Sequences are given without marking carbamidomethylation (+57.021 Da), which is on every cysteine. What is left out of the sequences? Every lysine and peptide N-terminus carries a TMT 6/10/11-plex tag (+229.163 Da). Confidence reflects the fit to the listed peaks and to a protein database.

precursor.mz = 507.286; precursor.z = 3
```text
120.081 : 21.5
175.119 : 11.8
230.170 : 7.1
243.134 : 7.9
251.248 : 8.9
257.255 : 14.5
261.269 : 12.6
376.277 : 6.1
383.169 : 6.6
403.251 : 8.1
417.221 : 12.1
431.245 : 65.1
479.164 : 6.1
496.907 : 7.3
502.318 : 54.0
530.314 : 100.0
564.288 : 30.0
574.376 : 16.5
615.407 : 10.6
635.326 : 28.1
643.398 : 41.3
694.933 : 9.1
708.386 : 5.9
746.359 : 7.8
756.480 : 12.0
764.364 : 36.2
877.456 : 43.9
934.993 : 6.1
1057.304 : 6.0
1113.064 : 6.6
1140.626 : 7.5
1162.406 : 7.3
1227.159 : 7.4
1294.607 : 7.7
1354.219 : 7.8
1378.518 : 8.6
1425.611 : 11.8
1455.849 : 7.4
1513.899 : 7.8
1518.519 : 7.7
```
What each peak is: 175.12: y1, 417.22: y4, 564.29: y5, 635.33: y6, 764.36: y7, 877.46: y8, 431.25: b2, 530.31: b3, 643.40: b4, 756.48: b5, 746.36: y7-18, 403.25: a2, 502.32: a3, 615.41: a4, 243.13: int LE, 120.08: Imm-F, 230.17: tag ion
Likeliest peptide: SNVILEAFGNAR
Assignment confidence: very strong, 99%
Modified residues: only the fixed ones
Matched intensity: 72%
Bonds covered: 8 of 11
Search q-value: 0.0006

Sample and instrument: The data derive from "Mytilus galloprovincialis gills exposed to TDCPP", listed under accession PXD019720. This sample is of Mytilus galloprovincialis origin. Experimental condition: run type: fraction series; material: gills; mixed conditions: control, solvent control (acetone) and TDCPP 10 µg/L at 7 and 28 days; extract: high pH reversed-phase peptide fraction; fraction: fraction 7. Digestion was done with trypsin. Instrument | LTQ Orbitrap Elite.